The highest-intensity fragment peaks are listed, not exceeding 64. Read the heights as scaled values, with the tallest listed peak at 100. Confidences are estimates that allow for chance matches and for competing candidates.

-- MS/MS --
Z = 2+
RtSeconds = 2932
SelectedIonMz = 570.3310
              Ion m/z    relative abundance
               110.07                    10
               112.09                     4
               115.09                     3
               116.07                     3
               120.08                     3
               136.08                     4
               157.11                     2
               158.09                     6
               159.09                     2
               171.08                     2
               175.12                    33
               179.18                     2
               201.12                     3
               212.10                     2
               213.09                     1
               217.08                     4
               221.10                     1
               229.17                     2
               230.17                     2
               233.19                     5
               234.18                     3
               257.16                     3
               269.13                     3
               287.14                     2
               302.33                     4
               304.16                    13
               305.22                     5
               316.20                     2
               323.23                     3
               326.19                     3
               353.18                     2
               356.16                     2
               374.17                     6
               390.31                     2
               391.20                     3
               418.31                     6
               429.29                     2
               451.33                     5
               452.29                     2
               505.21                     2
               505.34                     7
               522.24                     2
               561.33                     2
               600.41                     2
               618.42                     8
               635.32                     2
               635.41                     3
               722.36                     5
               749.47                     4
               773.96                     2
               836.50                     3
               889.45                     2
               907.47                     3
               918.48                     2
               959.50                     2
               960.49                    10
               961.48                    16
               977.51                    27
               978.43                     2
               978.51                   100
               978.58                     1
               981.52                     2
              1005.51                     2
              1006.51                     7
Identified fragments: y1 +R 175.12, y2 +E 304.16, y3 +S 391.20, y4 +M 522.24, y5 +I 635.32, y6 +S 722.36, b1 +[TMTpro]-L 418.31, b2 +S 505.34, b3 +I 618.42, b4 +M 749.47, b5 +S 836.50, y1-H2O 157.11, y1-NH3 158.09, y2-NH3 287.14, y3-NH3 374.17, y4-NH3 505.21, b3-H2O 600.41, a1 390.31, p-H2O²⁺ 561.33, immonium R-NH3 112.09
Plausible peptides: {"[TMTpro]-LSIMSER": "99%"}
Modifications: a TMTpro tag on the N-terminus
Error: +11.7 ppm
Matched intensity: 30%
Backbone bonds with an ion: 6 of 6
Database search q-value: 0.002
Protein's organism: Mus musculus
Measured neutral mass: 1138.647 Da
Residues whose order the peaks leave open: none

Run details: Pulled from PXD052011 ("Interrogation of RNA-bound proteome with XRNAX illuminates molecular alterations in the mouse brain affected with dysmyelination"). The analysed material came from Mus musculus. Trizol phase separation; XRNAX interphase extraction after 254 nm UV crosslinking, silica purification, RNase A; trypsin digestion, on-column TMT labelling, high-pH fractionation; nano-LC PepMap C18, Q Exactive HF-X, HCD, data-dependent acquisition. Experimental condition: material: whole brain. enzyme=trypsin. Run on Q Exactive HF-X, fragmented with HCD.